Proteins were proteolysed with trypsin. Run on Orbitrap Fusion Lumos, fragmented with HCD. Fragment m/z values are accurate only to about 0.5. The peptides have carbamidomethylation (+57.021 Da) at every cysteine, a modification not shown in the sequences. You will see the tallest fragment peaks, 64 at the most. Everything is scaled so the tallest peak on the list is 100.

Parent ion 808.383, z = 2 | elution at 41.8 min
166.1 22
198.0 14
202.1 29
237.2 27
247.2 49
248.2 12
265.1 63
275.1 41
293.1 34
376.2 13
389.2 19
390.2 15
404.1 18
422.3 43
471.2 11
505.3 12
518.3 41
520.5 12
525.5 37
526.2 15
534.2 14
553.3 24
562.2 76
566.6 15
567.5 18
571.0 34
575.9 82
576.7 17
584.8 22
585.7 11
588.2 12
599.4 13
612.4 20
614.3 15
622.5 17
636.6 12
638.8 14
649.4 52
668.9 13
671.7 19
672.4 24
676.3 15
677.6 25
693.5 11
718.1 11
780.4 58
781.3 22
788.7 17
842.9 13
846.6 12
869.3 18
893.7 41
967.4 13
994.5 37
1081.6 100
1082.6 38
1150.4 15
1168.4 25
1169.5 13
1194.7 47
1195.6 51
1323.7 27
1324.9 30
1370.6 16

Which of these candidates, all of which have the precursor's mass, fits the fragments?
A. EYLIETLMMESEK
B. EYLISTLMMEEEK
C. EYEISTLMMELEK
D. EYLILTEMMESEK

C.

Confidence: 99%
Fragment matches:
389.2 → y3
518.3 → y4
649.4 → y5
780.4 → y6
994.5 → y8
1081.6 → y9
1194.7 → y10
1323.7 → y11
293.1 → b2
422.3 → b3
967.4 → b8
275.1 → b2-H2O
404.1 → b3-H2O
265.1 → a2
781.3 → y6 M+1
1082.6 → y9 M+1